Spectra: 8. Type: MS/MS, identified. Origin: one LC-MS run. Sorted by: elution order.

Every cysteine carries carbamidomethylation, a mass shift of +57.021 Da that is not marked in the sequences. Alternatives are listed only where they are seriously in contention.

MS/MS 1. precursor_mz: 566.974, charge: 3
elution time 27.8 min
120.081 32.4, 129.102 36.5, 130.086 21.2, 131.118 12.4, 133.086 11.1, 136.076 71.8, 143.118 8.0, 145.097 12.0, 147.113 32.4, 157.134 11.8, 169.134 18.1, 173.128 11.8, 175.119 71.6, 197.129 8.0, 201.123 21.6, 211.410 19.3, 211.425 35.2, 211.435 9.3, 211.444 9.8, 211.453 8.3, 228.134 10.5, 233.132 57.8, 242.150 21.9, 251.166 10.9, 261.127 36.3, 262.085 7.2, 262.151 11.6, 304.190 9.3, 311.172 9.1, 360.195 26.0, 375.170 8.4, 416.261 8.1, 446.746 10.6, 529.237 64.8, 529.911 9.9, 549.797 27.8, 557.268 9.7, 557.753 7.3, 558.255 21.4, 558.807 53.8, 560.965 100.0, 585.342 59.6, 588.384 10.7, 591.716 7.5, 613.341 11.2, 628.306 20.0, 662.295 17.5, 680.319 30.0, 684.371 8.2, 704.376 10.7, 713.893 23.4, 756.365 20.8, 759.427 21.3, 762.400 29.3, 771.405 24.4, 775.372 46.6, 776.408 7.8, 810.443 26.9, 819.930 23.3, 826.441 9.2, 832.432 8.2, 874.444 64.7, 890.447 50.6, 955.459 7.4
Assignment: RDAADVQAQLEAVRR with an M+1 precursor 99%
Backbone bonds with an ion: 8 of 14
Protein: SMC family ATPase (PHG289, Q7WX53)
Species: Cupriavidus necator
Ions assigned: 175.12 y(1), 251.17 y(4)++, 585.34 y(10)++, 713.89 y(13)++, 771.41 y(14)++, 529.24 b(5), 628.31 b(6), 756.37 b(7), 955.46 b(9), 762.40 b(14)++, 613.34 y(5)-NH3, 560.97 prec-NH3+++

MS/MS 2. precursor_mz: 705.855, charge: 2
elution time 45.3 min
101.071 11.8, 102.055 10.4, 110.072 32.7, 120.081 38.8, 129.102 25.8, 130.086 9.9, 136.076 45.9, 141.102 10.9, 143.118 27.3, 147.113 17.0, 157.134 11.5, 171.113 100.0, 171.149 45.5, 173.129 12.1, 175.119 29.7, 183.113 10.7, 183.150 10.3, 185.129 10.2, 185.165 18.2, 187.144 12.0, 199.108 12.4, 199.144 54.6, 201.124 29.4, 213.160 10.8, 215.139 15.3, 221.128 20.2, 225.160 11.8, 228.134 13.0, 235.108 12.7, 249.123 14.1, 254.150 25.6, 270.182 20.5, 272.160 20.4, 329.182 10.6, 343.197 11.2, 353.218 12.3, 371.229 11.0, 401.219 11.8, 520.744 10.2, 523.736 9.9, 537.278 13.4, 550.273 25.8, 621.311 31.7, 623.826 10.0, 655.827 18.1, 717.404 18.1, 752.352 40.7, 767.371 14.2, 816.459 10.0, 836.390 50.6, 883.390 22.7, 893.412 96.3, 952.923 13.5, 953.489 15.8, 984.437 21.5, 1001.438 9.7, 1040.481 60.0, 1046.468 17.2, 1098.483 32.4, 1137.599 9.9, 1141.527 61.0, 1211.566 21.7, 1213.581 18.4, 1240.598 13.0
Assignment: VVLNTMMAGGGFGR with an M+1 precursor 99%
Backbone bonds with an ion: 9 of 13
Protein: Aerobic-type carbon monoxide dehydrogenase homolog, large subunit (coxL2, Q0KDS2)
Species: Cupriavidus necator
Ions assigned: 175.12 y(1), 550.27 y(6), 621.31 y(7), 752.35 y(8), 883.39 y(9), 984.44 y(10), 1098.48 y(11), 1211.57 y(12), 655.83 y(13)++, 199.14 b(2), 171.15 a(2), 329.18 internal LNT, 120.08 immonium F

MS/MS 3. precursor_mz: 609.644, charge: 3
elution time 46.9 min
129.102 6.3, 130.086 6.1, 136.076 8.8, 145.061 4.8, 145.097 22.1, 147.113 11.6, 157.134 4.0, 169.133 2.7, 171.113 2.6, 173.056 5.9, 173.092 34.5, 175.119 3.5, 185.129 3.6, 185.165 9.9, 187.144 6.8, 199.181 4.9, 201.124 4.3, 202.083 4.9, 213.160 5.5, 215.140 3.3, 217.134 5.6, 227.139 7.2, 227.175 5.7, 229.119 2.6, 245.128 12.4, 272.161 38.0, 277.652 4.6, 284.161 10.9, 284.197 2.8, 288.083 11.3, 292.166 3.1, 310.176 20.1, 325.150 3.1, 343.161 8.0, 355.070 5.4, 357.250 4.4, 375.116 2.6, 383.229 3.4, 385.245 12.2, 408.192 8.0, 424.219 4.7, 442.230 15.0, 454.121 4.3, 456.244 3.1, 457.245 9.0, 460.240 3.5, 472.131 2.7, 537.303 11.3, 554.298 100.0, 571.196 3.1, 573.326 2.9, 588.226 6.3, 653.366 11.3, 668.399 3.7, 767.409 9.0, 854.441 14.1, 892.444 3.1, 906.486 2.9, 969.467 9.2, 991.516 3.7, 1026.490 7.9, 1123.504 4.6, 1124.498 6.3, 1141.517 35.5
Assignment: TAVISTIN(+0.98)GDSNVPFYK 99%
Backbone bonds with an ion: 14 of 16
Ions assigned: 147.11 y(1), 310.18 y(2), 457.25 y(3), 554.30 y(4), 277.65 y(4)++, 653.37 y(5), 767.41 y(6), 854.44 y(7), 969.47 y(8), 1026.49 y(9), 1141.52 y(10), 173.09 b(2), 272.16 b(3), 385.25 b(4), 573.33 b(6), 129.10 y(1)-H2O, 130.09 y(1)-NH3, 292.17 y(2)-H2O, 1123.50 y(10)-H2O, 1124.50 y(10)-NH3, 668.40 b(7)-H2O, 145.10 a(2), 357.25 a(4), 145.06 internal N(+0.98)G-CO, 171.11 internal AV, 173.06 internal N(+0.98)G, 185.17 internal VI-CO, 187.14 internal TI-CO, 201.12 internal IS, 202.08 internal SN, 213.16 internal VI, 215.14 internal TI, 217.13 internal PF-CO, 229.12 internal IN(+0.98), 245.13 internal PF, 284.20 internal AVI, 288.08 internal N(+0.98)GD, 375.12 internal N(+0.98)GDS, 408.19 internal PFY, 136.08 immonium Y

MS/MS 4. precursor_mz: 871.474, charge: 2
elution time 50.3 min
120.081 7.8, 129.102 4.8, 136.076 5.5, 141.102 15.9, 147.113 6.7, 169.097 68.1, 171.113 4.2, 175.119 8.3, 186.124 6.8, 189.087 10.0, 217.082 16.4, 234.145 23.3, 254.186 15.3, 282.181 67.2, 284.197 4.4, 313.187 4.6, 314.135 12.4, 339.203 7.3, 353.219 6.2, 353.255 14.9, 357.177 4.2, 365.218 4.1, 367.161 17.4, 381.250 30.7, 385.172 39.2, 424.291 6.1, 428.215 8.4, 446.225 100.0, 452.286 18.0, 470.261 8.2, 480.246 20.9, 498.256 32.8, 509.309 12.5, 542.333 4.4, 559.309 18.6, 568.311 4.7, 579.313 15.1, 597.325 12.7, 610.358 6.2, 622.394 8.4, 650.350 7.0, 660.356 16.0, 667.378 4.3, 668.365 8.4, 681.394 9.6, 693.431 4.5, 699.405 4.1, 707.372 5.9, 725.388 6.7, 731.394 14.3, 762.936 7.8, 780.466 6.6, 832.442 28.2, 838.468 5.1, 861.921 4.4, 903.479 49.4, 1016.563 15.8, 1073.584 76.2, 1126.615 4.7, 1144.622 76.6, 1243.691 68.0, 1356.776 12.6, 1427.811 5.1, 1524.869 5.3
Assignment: SEPAIVAGIATATLPDSK with an M+1 precursor 99%
Backbone bonds with an ion: 15 of 17
Protein: FdhF/YdeP family oxidoreductase (cbbB, Q0K1F2)
Species: Cupriavidus necator
Ions assigned: 147.11 y(1), 234.15 y(2), 446.23 y(4), 559.31 y(5), 660.36 y(6), 731.39 y(7), 832.44 y(8), 903.48 y(9), 1016.56 y(10), 1073.58 y(11), 1144.62 y(12), 1243.69 y(13), 1356.78 y(14), 1427.81 y(15), 1524.87 y(16), 762.94 y(16)++, 217.08 b(2), 314.14 b(3), 385.17 b(4), 498.26 b(5), 597.33 b(6), 668.37 b(7), 725.39 b(8), 838.47 b(9), 129.10 y(1)-H2O, 428.22 y(4)-H2O, 1126.62 y(12)-H2O, 367.16 b(4)-H2O, 480.25 b(5)-H2O, 579.31 b(6)-H2O, 650.35 b(7)-H2O, 707.37 b(8)-H2O, 189.09 a(2), 357.18 a(4), 470.26 a(5), 141.10 internal PA-CO, 169.10 internal PA, 171.11 internal VA, 282.18 internal PAI, 284.20 internal AIV, 313.19 internal AGIA, 381.25 internal PAIV, 452.29 internal PAIVA, 509.31 internal PAIVAG

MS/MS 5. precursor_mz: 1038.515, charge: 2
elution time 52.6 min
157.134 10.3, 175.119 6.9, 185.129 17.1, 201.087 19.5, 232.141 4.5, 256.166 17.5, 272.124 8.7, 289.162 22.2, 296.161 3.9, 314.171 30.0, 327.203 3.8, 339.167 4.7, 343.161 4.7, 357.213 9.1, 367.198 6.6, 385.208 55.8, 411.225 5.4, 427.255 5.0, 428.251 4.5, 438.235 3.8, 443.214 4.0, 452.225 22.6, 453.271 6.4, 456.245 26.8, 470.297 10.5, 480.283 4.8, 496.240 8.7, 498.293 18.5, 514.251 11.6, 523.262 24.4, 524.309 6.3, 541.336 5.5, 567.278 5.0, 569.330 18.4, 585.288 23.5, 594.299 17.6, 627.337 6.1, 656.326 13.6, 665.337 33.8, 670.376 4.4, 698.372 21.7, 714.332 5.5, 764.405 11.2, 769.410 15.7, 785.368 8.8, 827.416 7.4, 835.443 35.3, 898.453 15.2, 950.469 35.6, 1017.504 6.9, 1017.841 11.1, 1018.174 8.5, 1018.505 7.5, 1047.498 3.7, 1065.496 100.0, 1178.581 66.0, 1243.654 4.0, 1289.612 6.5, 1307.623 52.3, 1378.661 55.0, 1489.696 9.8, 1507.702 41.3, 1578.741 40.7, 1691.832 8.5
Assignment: AIAELAEAELN(+0.98)DAVAAAYGGR 99%
Backbone bonds with an ion: 19 of 20
Protein: Malic enzyme (NADP) (maeB, Q0KCX7)
Species: Cupriavidus necator
Ions assigned: 175.12 y(1), 232.14 y(2), 289.16 y(3), 452.23 y(4), 523.26 y(5), 594.30 y(6), 665.34 y(7), 764.41 y(8), 835.44 y(9), 950.47 y(10), 1065.50 y(11), 1178.58 y(12), 1307.62 y(13), 1378.66 y(14), 1507.70 y(15), 1578.74 y(16), 1691.83 y(17), 185.13 b(2), 256.17 b(3), 385.21 b(4), 498.29 b(5), 569.33 b(6), 698.37 b(7), 769.41 b(8), 898.45 b(9), 1289.61 y(13)-H2O, 1489.70 y(15)-H2O, 367.20 b(4)-H2O, 480.28 b(5)-H2O, 157.13 a(2), 357.21 a(4), 470.30 a(5), 541.34 a(6), 670.38 a(7), 201.09 internal AE, 272.12 internal AEA, 296.16 internal IAE-H2O, 314.17 internal IAE, 427.26 internal IAEL, 443.21 internal ELAE

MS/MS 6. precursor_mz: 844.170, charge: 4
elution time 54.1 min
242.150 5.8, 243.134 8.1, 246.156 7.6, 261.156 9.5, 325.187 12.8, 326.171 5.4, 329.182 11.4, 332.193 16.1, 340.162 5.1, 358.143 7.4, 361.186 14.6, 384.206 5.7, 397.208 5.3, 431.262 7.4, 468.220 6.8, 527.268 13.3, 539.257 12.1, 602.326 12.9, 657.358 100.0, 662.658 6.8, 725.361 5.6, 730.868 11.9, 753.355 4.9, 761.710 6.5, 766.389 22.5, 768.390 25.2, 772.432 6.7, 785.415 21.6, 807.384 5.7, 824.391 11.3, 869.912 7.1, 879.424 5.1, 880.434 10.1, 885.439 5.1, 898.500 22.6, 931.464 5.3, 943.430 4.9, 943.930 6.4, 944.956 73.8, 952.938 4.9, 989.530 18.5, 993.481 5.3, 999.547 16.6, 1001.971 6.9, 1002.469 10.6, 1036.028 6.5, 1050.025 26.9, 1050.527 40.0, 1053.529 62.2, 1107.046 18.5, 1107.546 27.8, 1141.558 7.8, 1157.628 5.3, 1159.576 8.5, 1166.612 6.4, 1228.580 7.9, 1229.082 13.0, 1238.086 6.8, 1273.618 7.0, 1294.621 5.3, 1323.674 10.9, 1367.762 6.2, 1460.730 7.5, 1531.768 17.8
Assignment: IEADFRFPYLAHAPMEPLNCTLQPEVAGGK with an M+2 precursor 98%
Backbone bonds with an ion: 16 of 29
Protein: Aerobic-type carbon monoxide dehydrogenase homolog, large subunit (coxL2, Q0KDS2)
Species: Cupriavidus necator
Ions assigned: 261.16 y(3), 332.19 y(4), 431.26 y(5), 657.36 y(7), 329.18 y(7)++, 785.42 y(8), 898.50 y(9), 999.55 y(10), 1159.58 y(11), 1273.62 y(12), 243.13 b(2), 1323.67 b(11), 1460.73 b(12), 730.87 b(12)++, 1531.77 b(13), 766.39 b(13)++, 880.43 b(15)++, 944.96 b(16)++, 993.48 b(17)++, 662.66 b(17)+++, 1050.03 b(18)++, 1107.05 b(19)++, 768.39 y(8)-NH3, 384.21 y(8)-H2O++, 1141.56 y(11)-H2O, 1228.58 b(21)-H2O++, 1229.08 b(21)-NH3++, 242.15 internal LQ, 325.19 internal PLN, 326.17 internal PEV, 358.14 internal PME, 397.21 internal PEVA, 1050.53 b(18)++ 13C, 1107.55 b(19)++ 13C

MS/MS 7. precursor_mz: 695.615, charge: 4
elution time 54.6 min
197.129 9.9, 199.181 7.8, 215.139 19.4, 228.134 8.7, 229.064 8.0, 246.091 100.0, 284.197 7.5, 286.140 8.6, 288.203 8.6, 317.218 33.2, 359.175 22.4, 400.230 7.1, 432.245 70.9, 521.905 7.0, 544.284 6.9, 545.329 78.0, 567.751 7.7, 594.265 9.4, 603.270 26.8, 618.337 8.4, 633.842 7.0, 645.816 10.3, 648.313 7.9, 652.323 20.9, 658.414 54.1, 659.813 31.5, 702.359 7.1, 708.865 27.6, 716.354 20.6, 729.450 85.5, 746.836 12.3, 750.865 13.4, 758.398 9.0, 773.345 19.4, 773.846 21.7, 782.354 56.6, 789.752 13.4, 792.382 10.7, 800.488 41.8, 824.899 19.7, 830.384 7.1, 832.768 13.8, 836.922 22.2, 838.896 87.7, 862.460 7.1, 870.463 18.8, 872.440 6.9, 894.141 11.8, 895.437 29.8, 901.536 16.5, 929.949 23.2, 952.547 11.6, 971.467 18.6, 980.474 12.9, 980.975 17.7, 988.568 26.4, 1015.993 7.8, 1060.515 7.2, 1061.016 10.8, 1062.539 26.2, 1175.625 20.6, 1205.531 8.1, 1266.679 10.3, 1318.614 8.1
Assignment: MNIPVFHDDQHGTAIISTAALLN(+0.98)GLK with an M+2 precursor 85% or something else 15%
Backbone bonds with an ion: 14 of 25
Protein: Malic enzyme (NADP) (maeB, Q0KCX7)
Species: Cupriavidus necator
Ions assigned: 317.22 y(3), 432.25 y(4), 545.33 y(5), 658.41 y(6), 729.45 y(7), 800.49 y(8), 901.54 y(9), 988.57 y(10), 1266.68 y(24)++, 633.84 y(24)++++, 246.09 b(2), 359.18 b(3), 702.36 b(6), 746.84 b(13)++, 782.35 b(14)++, 521.91 b(14)+++, 838.90 b(15)++, 895.44 b(16)++, 1060.52 b(20)++, 229.06 b(2)-NH3, 773.35 b(14)-H2O++, 773.85 b(14)-NH3++, 830.38 b(15)-NH3++, 929.95 b(17)-H2O++, 980.47 b(18)-H2O++, 1015.99 b(19)-H2O++, 197.13 internal PV, 228.13 internal NI, 286.14 internal LN(+0.98)G, 980.98 b(18)-H2O++ 13C, 1061.02 b(20)++ 13C

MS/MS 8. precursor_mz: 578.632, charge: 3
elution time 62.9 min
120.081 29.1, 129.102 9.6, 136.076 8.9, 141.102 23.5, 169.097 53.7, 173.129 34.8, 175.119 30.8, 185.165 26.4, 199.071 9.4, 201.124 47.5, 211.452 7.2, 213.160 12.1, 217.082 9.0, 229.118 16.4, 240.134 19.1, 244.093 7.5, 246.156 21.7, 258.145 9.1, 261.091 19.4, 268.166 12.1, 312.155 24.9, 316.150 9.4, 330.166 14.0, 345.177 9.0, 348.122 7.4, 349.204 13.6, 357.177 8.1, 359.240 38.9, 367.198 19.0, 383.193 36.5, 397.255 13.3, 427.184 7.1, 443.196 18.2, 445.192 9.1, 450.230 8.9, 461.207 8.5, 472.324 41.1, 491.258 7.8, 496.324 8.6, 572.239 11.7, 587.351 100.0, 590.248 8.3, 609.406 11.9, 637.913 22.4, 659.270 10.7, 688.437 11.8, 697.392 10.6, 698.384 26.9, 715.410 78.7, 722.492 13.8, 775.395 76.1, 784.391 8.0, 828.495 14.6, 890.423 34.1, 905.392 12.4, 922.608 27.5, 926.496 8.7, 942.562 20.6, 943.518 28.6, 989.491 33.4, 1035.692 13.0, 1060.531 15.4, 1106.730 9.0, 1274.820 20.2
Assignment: ESLMESIDIQDIIAR with an M+1 precursor 99%
Backbone bonds with an ion: 12 of 14
Protein: Fumarate hydratase class I (fumA, Q0K8Q6)
Species: Cupriavidus necator
Ions assigned: 175.12 y(1), 246.16 y(2), 359.24 y(3), 472.32 y(4), 587.35 y(5), 715.41 y(6), 828.50 y(7), 943.52 y(8), 217.08 b(2), 330.17 b(3), 461.21 b(4), 590.25 b(5), 905.39 b(8), 698.38 y(6)-NH3, 349.20 y(6)-H2O++, 926.50 y(8)-NH3, 199.07 b(2)-H2O, 312.16 b(3)-H2O, 443.20 b(4)-H2O, 572.24 b(5)-H2O, 659.27 b(6)-H2O, 173.13 internal SL-CO, 201.12 internal SL, 229.12 internal ID, 244.09 internal QD, 261.09 internal ME, 316.15 internal SID, 348.12 internal MES, 357.18 internal DIQ, 445.19 internal ESID

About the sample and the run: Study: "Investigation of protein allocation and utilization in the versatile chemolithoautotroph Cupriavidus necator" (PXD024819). The specimen is from Cupriavidus necator H16. The proteins were cleaved with trypsin. Peptides were fragmented with HCD and the spectra were recorded on Q Exactive HF.